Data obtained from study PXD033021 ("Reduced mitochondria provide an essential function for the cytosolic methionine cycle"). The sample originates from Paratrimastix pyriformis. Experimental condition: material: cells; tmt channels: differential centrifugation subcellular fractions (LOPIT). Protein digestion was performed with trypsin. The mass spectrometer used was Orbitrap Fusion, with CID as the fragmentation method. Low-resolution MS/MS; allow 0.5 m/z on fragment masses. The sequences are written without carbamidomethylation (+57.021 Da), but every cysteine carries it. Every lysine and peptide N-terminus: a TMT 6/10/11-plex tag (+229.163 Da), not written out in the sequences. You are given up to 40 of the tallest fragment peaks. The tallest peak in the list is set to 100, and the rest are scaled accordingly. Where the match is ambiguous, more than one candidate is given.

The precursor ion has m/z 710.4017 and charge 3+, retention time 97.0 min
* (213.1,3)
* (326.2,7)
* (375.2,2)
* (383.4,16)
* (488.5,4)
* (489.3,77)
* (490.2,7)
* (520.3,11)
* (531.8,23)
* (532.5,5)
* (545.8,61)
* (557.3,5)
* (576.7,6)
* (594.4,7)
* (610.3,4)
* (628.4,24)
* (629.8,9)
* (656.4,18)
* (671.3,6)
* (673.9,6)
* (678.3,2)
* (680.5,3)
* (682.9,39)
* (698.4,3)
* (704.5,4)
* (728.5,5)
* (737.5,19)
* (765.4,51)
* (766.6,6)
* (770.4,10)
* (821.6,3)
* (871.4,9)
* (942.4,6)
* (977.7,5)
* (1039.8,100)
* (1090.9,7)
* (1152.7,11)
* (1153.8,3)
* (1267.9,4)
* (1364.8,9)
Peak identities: 375.2 y3 | 488.5 y4 | 656.4 y6 | 770.4 y7 | 871.4 y8 | 942.4 y9 | 1039.8 y10 | 520.3 y10++ | 1152.7 y11 | 576.7 y11++ | 1267.9 y12 | 1364.8 y13 | 682.9 y13++ | 557.3 b3 | 628.4 b4 | 765.4 b5 | 383.4 b5++ | 977.7 b7 | 489.3 b7++ | 545.8 b8++ | 594.4 b9++ | 629.8 b10++ | 680.5 b11++ | 821.6 b14++ | 673.9 y13-H2O++ | 610.3 b4-H2O | 671.3 b11-H2O++ | 728.5 b12-H2O++ | 737.5 b12++ or a5 | 704.5 p-H2O+++ | 766.6 b5 iso1 | 1153.8 y11 iso1
Candidate: LLTAHPDLPATNPALAER
Probability: 99%
Mass error: -0.5 ppm; Taxon: Paratrimastix pyriformis; Neutral mass: 2128.183 Da; Order taken from the database: L1-T3, P13-A14, A16-R18